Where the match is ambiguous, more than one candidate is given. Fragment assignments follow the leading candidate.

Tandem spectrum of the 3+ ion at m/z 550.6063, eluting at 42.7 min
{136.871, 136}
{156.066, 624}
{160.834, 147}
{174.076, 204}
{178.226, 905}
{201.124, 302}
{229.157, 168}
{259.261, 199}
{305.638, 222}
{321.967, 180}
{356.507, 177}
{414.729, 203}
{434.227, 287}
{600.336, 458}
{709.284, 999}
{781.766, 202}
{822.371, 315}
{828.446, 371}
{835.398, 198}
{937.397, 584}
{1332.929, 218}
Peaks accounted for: y(4)+ = 434.23, y(6)+ = 709.28, y(7)+ = 822.37, y(8)+ = 937.40, b(5)+ = 600.34, b(7)+ = 828.45, b(7)++ = 414.73
Likeliest peptide: KKDDILDIC[+57.0215]DSAEK
How sure: 90%
Modifications: carbamidomethylation on C9; Formula: C68H116N18O27S; Theoretical neutral mass: 1648.7978 Da; Intensity explained: 45%; Cleavages seen: 5 of 13; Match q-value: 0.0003; Organism: Plasmodium berghei; Observed mass: 1648.797 Da; Residues whose order the peaks leave open: K1-I5, C9-D10, S11-K14

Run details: Sample source (organism): Plasmodium berghei ANKA. Sample conditions: strain: ANKA. Digestion protease: trypsin. Measurements were performed with Orbitrap Fusion Lumos as the instrument.